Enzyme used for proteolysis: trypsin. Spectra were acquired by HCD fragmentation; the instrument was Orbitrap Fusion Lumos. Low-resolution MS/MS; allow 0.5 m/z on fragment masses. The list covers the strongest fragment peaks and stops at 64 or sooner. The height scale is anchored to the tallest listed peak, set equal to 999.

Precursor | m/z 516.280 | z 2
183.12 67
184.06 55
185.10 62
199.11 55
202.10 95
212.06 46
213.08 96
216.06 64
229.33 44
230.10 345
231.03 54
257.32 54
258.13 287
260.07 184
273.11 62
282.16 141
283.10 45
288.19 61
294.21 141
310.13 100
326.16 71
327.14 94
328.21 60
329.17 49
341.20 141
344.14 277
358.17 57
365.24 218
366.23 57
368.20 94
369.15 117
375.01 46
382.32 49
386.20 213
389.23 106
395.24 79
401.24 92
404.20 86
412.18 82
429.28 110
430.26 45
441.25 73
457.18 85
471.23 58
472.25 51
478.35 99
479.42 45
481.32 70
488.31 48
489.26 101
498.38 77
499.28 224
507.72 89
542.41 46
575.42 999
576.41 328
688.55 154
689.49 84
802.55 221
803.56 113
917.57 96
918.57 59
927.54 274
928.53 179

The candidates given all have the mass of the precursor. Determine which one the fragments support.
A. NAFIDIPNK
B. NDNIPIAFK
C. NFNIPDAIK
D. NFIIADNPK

Candidate B. The b and y ions that match come to 3 for A, 11 for B, 5 for C and 7 for D.

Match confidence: confident, 99%
Interpreted peaks: a2 = 202.10 | b2-H2O = 212.06 | b2-NH3 = 213.08 | b2 = 230.10 | y5++ = 288.19 | y2 = 294.21 | b3-H2O = 326.16 | b3-NH3 = 327.14 | b3 = 344.14 | y3 = 365.24 | y3 M+1 = 366.23 | a4 = 429.28 | b4 = 457.18 | y4 = 478.35 | y5 = 575.42 | y5 M+1 = 576.41 | y6 = 688.55 | y6 M+1 = 689.49 | y7 = 802.55 | y7 M+1 = 803.56 | y8 = 917.57 | y8 M+1 = 918.57